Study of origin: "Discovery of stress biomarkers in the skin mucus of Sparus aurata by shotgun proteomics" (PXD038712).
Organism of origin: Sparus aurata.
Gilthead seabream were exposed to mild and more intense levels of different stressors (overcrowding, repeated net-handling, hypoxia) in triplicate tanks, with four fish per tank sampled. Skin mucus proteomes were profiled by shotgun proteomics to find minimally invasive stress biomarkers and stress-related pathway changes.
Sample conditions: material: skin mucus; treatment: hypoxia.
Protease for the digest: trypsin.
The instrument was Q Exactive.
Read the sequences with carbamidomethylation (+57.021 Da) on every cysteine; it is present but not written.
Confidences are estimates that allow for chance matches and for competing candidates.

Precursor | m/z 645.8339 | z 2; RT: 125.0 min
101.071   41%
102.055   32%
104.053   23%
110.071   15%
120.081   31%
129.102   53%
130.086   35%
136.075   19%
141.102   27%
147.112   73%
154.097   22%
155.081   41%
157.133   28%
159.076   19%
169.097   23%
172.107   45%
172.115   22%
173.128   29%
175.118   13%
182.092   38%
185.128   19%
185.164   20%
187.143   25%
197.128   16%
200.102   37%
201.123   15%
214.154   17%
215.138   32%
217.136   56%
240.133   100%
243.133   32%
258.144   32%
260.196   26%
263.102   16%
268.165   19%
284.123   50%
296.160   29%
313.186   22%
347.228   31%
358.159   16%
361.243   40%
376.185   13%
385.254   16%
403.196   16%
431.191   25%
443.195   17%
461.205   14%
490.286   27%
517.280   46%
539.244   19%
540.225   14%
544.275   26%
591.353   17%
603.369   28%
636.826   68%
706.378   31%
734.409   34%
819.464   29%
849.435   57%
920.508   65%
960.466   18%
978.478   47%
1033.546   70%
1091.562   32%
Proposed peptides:
- QALEDMLETLK (0.99)
Modified residues: none; Elemental formula: C55H95N13O20S; Theoretical neutral mass: 1289.6537 Da; Error: -0.4 ppm; Species: Sparus aurata; Order taken from the database: Q1-A2
Annotation: 101.071 -> a1 | 102.055 -> imm. E | 104.053 -> imm. M | 129.102 -> y1-H2O | 130.086 -> y1-NH3 | 147.112 -> y1 | 172.107 -> a2 | 182.092 -> b2-H2O | 200.102 -> b2 | 260.196 -> y2 | 296.160 -> b3-NH3 | 313.186 -> b3 | 358.159 -> int. LED | 361.243 -> y3 | 490.286 -> y4 | 539.244 -> b5-H2O | 540.225 -> b5-NH3 | 603.369 -> y5 | 636.826 -> precursor-H2O(2+) | 734.409 -> y6 | 849.435 -> y7 | 960.466 -> y8-H2O | 978.478 -> y8 | 1091.562 -> y9
Likely also present: GTVLTLDMLTVK (2+, m/z 645.87): 159.076 -> b2 | 258.144 -> b3 | 347.228 -> y3 | 591.353 -> y5 | 706.378 -> y6 | 819.464 -> y7 | 920.508 -> y8